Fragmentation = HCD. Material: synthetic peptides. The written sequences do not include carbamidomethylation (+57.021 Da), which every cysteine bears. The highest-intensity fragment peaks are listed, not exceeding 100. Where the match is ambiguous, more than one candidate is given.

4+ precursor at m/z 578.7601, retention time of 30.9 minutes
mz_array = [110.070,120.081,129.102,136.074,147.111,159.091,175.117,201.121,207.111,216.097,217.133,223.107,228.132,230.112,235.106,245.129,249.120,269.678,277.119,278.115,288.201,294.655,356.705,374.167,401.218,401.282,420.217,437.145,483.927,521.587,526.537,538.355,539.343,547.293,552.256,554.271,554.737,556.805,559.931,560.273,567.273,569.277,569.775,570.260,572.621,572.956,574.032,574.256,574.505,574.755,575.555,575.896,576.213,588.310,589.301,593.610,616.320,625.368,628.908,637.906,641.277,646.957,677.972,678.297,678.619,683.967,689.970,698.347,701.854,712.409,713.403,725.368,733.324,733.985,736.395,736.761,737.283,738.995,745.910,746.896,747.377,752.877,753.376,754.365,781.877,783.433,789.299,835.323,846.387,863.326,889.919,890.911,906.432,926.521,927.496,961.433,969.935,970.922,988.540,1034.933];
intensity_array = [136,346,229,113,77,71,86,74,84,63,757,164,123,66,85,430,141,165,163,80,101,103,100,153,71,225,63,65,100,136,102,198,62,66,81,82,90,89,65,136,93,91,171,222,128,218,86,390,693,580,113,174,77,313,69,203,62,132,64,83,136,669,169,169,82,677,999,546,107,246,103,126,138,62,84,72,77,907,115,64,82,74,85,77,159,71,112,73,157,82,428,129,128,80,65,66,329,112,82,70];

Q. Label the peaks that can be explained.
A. 110.070 is imm H | 120.081 is imm F | 175.117 is y1+ | 207.111 is FS-CO internal | 216.097 is SQ internal | 217.133 is a2+ | 235.106 is FS internal | 245.129 is b2+ | 249.120 is FE-CO internal | 269.678 is y4++ | 277.119 is FE internal | 288.201 is y2+ | 356.705 is y6++ | 374.167 is b3+ | 401.282 is y3+ | 437.145 is FEC internal | 521.587 is y13+++ | 538.355 is y4+ | 574.256 is precursor-H2O++++ | 574.505 is precursor-NH3++++ | 574.755 is precursor-NH3++++ M+1 | 593.610 is y15+++ | 625.368 is y5+ | 637.906 is b16+++ | 646.957 is y16+++ | 689.970 is y17+++ | 701.854 is y12++ | 712.409 is y6+ | 738.995 is y18+++ | 781.877 is y13++ | 835.323 is b14-H2O++ | 846.387 is y14++ | 889.919 is y15++ | 927.496 is y8+ | 961.433 is y16-NH3++ | 969.935 is y16++

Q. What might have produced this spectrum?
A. PFECSECGRDFSQSSHLLR - 99%

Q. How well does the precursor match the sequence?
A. Since the calculated m/z is 578.7600, the error works out to +0.1 ppm.

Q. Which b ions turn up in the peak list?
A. b2, b3 and b16.

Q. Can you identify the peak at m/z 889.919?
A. At m/z 889.919 the ion is y15++, which denotes the last 15 residues (SECGRDFSQSSHLLR), charge 2+.

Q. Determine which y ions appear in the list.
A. y1, y2, y3, y4, y5, y6, y8, y12, y13, y14, y15, y16, y17 and y18.